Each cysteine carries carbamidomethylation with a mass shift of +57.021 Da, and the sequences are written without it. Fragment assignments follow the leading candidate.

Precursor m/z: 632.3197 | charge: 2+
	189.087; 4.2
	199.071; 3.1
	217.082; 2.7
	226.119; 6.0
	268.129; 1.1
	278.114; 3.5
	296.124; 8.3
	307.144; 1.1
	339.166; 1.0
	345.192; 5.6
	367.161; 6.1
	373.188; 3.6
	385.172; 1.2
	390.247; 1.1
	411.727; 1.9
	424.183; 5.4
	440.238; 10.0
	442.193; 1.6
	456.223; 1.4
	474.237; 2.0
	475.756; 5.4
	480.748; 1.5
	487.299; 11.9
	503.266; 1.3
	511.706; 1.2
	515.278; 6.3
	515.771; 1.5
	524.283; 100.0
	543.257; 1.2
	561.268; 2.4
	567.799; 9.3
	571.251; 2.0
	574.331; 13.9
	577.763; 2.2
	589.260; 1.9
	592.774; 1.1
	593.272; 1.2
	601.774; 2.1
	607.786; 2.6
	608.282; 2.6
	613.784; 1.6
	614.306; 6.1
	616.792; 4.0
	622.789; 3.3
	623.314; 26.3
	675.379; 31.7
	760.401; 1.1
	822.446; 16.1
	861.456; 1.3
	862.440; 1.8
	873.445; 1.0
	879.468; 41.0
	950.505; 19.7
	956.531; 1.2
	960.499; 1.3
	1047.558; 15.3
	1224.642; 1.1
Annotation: 189.09 -> a2; 199.07 -> b2-H2O; 217.08 -> b2; 226.12 -> int PAG; 296.12 -> b3-H2O; 367.16 -> b4-H2O; 373.19 -> int PAGF; 385.17 -> b4; 390.25 -> y3; 411.73 -> y7++; 424.18 -> b5-H2O; 440.24 -> y8++; 442.19 -> b5; 474.24 -> int PAGFT; 475.76 -> y9++; 487.30 -> y4; 515.28 -> y10-H2O++; 515.77 -> y10-NH3++; 524.28 -> y10++; 561.27 -> a6; 567.80 -> y11++; 571.25 -> b6-H2O; 574.33 -> y5; 589.26 -> b6; 623.31 -> precursor-H2O++; 675.38 -> y6; 822.45 -> y7; 861.46 -> y8-H2O; 862.44 -> y8-NH3; 879.47 -> y8; 950.51 -> y9; 1047.56 -> y10
Possible identities:
- ESPAGFTSPSKR: high
Explained intensity: 88% | Protein: TLC domain-containing protein (CTHT_0027250, G0S6X9) | Observed mass: 1262.625 Da | Order not fixed by the main ion series: S10-R12

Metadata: Sampled organism(s): Thermochaetoides thermophila. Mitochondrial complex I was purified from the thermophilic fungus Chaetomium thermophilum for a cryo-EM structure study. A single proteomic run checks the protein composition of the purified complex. Purified complex I reduced with TCEP, alkylated with IAA, digested on S-Trap, C18 desalted; nanoLC on 50 cm C18 column, 45 min gradient, Orbitrap Fusion Lumos data-dependent HCD. Conditions of this sample: material: purified mitochondrial complex I. Digested with trypsin. The spectra come from Orbitrap Fusion Lumos, and fragmentation was by HCD.